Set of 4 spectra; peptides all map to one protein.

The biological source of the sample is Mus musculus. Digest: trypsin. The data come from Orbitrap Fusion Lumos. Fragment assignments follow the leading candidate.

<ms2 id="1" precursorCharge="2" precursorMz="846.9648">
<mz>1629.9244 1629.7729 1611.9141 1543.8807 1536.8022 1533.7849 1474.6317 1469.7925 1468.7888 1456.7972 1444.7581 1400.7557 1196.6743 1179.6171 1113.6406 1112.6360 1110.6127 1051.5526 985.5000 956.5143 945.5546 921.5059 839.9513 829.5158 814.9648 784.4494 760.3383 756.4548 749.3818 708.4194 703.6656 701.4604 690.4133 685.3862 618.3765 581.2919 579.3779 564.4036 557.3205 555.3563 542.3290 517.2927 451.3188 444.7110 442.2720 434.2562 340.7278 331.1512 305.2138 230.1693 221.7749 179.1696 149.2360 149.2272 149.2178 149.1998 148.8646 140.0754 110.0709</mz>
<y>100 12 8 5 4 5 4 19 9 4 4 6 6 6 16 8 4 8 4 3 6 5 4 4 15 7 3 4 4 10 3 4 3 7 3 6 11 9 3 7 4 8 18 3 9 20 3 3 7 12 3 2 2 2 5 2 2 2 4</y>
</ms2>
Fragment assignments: 451.3188 -> y1+ +K(+304.21), 579.3779 -> y2+ +Q, 708.4194 -> y3+ +E, 1112.6360 -> y7+, 434.2562 -> b1+ +(+304.21)-E, 581.2919 -> b2+ +M(+15.99), 749.3818 -> b4+ +PA, 985.5000 -> b6+ +VH, 690.4133 -> y3-H2O+, 517.2927 -> b2-CH4SO+, 685.3862 -> b4-CH4SO+, 784.4494 -> b5-CH4SO+, 921.5059 -> b6-CH4SO+, 814.9648 -> precursor-CH4SO++, 110.0709 -> Imm-H, 305.2138 -> intact tag
Possible peptides:
  (+304.21)-EM(+15.99)PAVHEQK(+304.21): 99%

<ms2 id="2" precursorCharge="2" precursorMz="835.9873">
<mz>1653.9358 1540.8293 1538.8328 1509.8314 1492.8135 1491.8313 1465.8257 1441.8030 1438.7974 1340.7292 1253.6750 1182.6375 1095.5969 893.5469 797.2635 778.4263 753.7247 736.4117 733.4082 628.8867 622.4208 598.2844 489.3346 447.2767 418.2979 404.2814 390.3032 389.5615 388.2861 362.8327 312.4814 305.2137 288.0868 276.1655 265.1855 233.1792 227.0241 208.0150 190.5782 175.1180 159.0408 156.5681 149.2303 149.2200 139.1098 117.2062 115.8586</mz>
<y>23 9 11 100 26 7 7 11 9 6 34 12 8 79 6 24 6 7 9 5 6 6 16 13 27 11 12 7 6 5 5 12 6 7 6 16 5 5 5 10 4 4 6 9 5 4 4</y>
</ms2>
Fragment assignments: 175.1180 -> y1+ +R, 276.1655 -> y2+ +T, 893.5469 -> y5+ +K(+304.21)GQ, 447.2767 -> y5++, 1095.5969 -> y7+ +SD, 1182.6375 -> y8+ +S, 1253.6750 -> y9+ +A, 418.2979 -> b1+ +(+304.21)-L, 489.3346 -> b2+ +A, 778.4263 -> b5+ +SSD, 390.3032 -> a1+, 305.2137 -> intact tag
Possible peptides:
  (+304.21)-LASSDK(+304.21)GQTR: 99%

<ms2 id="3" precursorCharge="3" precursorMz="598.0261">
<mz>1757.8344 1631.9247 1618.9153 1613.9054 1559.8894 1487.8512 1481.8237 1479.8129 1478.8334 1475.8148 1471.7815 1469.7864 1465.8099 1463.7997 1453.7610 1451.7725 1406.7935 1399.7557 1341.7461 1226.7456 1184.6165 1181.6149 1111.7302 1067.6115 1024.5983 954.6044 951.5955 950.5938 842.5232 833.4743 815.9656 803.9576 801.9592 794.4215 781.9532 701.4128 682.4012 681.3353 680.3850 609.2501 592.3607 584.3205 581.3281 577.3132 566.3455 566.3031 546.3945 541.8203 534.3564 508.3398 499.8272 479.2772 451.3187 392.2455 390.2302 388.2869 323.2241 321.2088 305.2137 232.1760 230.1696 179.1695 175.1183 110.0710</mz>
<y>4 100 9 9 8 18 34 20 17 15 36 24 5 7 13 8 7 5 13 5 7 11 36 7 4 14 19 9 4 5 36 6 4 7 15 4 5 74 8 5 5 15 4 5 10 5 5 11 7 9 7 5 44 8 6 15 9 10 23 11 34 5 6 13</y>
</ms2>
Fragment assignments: 451.3187 -> y1+ +K(+304.21), 566.3455 -> y2+ +D, 499.8272 -> y3++ +K(+304.21), 1111.7302 -> y4+ +L, 392.2455 -> b1+ +(+304.21)-S, 479.2772 -> b2+ +S, 566.3031 -> b3+ +S, 681.3353 -> b4+ +D, 794.4215 -> b5+ +L, 1341.7461 -> b7+ +K(+304.21)D, 305.2137 -> intact tag
Possible peptides:
  (+304.21)-SSSDLK(+304.21)DK(+304.21): 99%

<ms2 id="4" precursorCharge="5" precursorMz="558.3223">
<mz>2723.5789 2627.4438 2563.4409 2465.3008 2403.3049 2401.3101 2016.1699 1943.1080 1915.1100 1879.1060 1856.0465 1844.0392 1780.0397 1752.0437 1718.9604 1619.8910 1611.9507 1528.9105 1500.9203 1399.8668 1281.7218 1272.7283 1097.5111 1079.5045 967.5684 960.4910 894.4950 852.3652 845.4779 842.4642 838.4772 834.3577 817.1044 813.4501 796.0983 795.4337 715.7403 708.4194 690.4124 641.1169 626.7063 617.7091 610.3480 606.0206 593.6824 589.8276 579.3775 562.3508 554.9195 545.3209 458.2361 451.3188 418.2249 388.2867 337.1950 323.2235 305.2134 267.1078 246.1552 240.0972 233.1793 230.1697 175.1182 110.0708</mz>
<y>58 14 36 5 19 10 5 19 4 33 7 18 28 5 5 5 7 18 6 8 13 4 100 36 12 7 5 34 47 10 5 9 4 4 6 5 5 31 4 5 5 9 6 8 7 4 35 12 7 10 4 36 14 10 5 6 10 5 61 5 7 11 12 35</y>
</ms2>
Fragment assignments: 451.3188 -> y1+ +K(+304.21), 579.3775 -> y2+ +Q, 708.4194 -> y3+ +E, 845.4779 -> y4+ +H, 967.5684 -> b3+ +(+304.21)-K(+304.21)DD, 1399.8668 -> b4+ +K(+304.21), 1528.9105 -> b5+ +E, 838.4772 -> b6++ +M(+15.99), 1844.0392 -> b8+ +PA, 1943.1080 -> b9+ +V, 562.3508 -> y2-NH3+, 690.4124 -> y3-H2O+, 1611.9507 -> b6-CH4SO+, 1780.0397 -> b8-CH4SO+, 1879.1060 -> b9-CH4SO+, 2016.1699 -> b10-CH4SO+, 1500.9203 -> a5+, 1915.1100 -> a9+, 554.9195 -> precursor-NH3^5, 110.0708 -> Imm-H, 305.2134 -> intact tag
Possible peptides:
  (+304.21)-K(+304.21)DDK(+304.21)EM(+15.99)PAVHEQK(+304.21): 99%

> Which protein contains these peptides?
Triadin (Trdn, E9Q9K5).

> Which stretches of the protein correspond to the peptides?
KDDKEMPAVHEQK (250-262), EMPAVHEQK (254-262), SSSDLKDK (459-466), LASSDKGQTR (503-512).

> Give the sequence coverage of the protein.
31 of its 693 residues (4%).